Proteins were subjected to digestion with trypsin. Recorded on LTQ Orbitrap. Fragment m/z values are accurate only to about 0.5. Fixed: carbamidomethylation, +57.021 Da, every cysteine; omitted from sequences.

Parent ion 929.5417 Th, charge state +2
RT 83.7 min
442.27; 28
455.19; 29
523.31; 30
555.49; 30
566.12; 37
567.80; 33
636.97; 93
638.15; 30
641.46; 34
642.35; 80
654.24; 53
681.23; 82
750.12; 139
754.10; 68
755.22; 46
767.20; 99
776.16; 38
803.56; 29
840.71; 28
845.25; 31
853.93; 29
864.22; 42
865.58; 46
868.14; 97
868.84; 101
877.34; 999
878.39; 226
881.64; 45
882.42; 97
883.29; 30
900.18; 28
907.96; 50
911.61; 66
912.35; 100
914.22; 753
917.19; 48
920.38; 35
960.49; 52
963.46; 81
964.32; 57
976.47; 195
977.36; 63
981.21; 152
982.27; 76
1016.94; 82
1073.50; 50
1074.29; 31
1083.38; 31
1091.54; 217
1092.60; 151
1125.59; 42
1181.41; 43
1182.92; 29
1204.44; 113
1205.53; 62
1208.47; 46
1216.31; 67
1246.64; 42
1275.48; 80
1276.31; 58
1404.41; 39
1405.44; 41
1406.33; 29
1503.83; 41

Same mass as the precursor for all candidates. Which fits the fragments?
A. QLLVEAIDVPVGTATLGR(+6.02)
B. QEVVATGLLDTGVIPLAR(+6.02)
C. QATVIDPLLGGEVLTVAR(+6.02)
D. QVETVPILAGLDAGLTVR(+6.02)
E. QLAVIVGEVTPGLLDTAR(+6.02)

Answer: A
Matches (b and y ions) = 16 for A, 2 for B, 4 for C, 6 for D and 2 for E.

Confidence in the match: firm
Peaks accounted for: 523.31 [y(5)], 566.12 [b(5)-NH3], 636.97 [b(6)-NH3], 638.15 [b(6)-NH3+i], 654.24 [b(6)], 681.23 [y(7)], 750.12 [b(7)-NH3], 767.20 [b(7)], 864.22 [b(8)-H2O], 877.34 [y(9)], 878.39 [y(9)+i], 882.42 [b(8)], 883.29 [b(8)+i], 920.38 [prec-H2O²⁺], 963.46 [b(9)-H2O], 976.47 [y(10)], 977.36 [y(10)+i], 981.21 [b(9)], 982.27 [b(9)+i], 1073.50 [y(11)-H2O], 1091.54 [y(11)], 1092.60 [y(11)+i], 1204.44 [y(12)], 1205.53 [y(12)+i], 1275.48 [y(13)], 1276.31 [y(13)+i], 1503.83 [y(15)]